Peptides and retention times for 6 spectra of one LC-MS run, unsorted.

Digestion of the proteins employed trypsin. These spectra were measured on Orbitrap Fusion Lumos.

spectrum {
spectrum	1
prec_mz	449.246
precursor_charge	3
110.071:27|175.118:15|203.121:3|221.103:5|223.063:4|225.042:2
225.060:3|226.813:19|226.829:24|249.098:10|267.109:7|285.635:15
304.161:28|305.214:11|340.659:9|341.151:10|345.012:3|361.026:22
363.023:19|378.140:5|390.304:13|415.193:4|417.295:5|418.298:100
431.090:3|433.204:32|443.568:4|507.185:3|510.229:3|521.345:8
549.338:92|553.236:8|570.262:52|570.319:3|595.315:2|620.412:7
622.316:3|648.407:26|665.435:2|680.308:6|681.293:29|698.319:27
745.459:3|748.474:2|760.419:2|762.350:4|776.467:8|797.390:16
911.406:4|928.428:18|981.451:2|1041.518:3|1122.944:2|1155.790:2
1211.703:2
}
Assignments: imm H (110.071), y1 (175.118), int(HE-H2O) (249.098), int(HE) (267.109), y4++ (285.635), y2 (304.161), intact tag (305.214), y5-H2O++ (340.659), y5-NH3++ (341.151), a1 (390.304), y3-H2O (415.193), b1 (418.298), y3 (433.204), precursor-NH3+++ (443.568), a2 (521.345), b2 (549.338), y4-NH3 (553.236), y4 (570.262), a3 (620.412), b3 (648.407), y5-H2O (680.308), y5-NH3 (681.293), y5 (698.319), a4 (748.474), b4 (776.467), y6 (797.390), y7-NH3 (911.406), y7 (928.428)
Peptide call: (tmtpro)-LMVQHEER
Match confidence: 99%
tR = 39.6 min

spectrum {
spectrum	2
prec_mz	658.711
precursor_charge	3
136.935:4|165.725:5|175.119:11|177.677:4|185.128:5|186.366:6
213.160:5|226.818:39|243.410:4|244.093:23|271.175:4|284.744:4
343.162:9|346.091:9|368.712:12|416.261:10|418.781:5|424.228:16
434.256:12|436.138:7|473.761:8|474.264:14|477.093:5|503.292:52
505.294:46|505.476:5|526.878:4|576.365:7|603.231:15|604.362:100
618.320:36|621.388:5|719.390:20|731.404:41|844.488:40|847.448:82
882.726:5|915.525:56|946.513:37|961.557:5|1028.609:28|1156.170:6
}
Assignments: y1 (175.119), int(IA) (185.128), int(VI) (213.160), int(N(deam)Q) (244.093), y2-NH3 (271.175), int(VN(deam)Q) (343.162), y4 (416.261), b1 (434.256), y5 (503.292), b2 (505.294), a3 (576.365), b3 (604.362), y6 (618.320), b4 (719.390), y7 (731.404), y8 (844.488), b5 (847.448), y9 (915.525), b6 (946.513), y10 (1028.609)
Peptide call: (tmtpro)-EAVN(deam)QVIALLDSGALR
Match confidence: 98%
tR = 86.4 min

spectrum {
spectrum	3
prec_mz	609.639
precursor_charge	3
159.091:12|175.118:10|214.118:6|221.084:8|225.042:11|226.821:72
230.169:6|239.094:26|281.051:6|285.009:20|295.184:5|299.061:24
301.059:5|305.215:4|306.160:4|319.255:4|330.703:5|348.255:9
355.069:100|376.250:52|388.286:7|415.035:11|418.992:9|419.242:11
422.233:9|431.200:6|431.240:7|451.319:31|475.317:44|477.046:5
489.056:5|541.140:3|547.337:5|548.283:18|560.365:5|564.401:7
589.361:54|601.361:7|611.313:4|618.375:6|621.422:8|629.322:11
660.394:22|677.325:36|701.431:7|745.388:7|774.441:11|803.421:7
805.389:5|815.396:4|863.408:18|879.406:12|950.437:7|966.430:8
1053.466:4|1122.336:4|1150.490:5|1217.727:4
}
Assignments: imm W (159.091), y1 (175.118), intact tag (305.215), y2 (306.160), a1 (348.255), b1 (376.250), y3 (419.242), y6-H2O++ (431.200), b2 (475.317), y4 (548.283), b3 (589.361), b4 (660.394), y5 (677.325), b5 (774.441), y6 (879.406), y7 (966.430), y8 (1053.466), y9-NH3 (1150.490)
Peptide call: (tmtpro)-AVNANSSW(ox)EEIMR
Match confidence: 99%
tR = 70.8 min

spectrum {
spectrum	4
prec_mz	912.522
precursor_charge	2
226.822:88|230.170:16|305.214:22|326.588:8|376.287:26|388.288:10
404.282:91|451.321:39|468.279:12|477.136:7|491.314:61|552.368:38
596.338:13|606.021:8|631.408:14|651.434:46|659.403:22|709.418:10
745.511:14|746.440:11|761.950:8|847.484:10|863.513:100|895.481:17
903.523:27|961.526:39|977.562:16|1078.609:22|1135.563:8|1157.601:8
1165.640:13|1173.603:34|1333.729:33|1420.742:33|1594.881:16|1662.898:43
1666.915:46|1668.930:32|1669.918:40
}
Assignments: intact tag (305.214), a1 (376.287), b1 (404.282), y1 (451.321), b2 (491.314), y2 (552.368), a4 (631.408), y3 (651.434), b4 (659.403), b5 (746.440), b6 (847.484), y5 (863.513), precursor-H2O++ (903.523), b7 (961.526), y6 (977.562), y7 (1078.609), y8 (1165.640), b9 (1173.603), y10 (1333.729), y11 (1420.742)
Peptide call: (tmtpro)-VSPASTNPDVTK(tmtpro)
Match confidence: 99%
tR = 48.6 min

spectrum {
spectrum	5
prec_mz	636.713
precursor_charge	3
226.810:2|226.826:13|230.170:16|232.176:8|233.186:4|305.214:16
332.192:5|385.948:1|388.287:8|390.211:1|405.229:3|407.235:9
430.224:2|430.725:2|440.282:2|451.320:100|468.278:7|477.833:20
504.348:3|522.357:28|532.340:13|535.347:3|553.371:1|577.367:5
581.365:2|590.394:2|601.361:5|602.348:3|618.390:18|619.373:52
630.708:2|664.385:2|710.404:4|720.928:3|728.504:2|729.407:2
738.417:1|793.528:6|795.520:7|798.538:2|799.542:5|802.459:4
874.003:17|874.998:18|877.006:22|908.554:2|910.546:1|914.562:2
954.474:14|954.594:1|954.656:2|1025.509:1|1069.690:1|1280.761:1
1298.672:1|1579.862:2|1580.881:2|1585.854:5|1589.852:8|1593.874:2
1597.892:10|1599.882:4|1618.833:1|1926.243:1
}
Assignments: intact tag (305.214), a1 (440.282), y1 (451.320), b1 (468.278), y3++ (477.833), y4++ (535.347), a2 (553.371), b2 (581.365), int(N(deam)AK(tmtpro)) (619.373), precursor-H2O+++ (630.708), y6++ (664.385), b3 (710.404), y7++ (720.928), b7++ (729.407), b5 (954.474), y3 (954.656), b6 (1025.509), y4 (1069.690)
Peptide call: (tmtpro)-YLEEN(deam)AK(tmtpro)K(tmtpro)
Match confidence: 99%
tR = 51.7 min

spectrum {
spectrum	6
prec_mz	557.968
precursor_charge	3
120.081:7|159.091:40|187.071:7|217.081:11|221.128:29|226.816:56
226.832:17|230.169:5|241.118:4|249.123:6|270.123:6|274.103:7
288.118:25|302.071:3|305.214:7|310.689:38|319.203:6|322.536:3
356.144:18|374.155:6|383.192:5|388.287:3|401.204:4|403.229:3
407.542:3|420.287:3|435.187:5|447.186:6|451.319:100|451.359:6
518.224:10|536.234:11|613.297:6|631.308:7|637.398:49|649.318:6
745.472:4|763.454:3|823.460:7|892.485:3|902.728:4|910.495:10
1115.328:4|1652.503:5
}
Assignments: imm F (120.081), imm W (159.091), int(GE) (187.071), int(SE) (217.081), a2 (221.128), b2 (249.123), int(SGE) (274.103), int(SEA) (288.118), intact tag (305.214), y2-NH3++ (310.689), y2++ (319.203), int(SEAI) (401.204), y4-H2O++ (403.229), int(FSEA) (435.187), b4-H2O (447.186), y1 (451.319), b5-H2O (518.224), b5 (536.234), b6-H2O (631.308), y2 (637.398), b6 (649.318), y4 (823.460), y5-H2O (892.485), y5 (910.495)
Peptide call: TFSEAIISGEWK(tmtpro)
Match confidence: 99%
tR = 76.0 min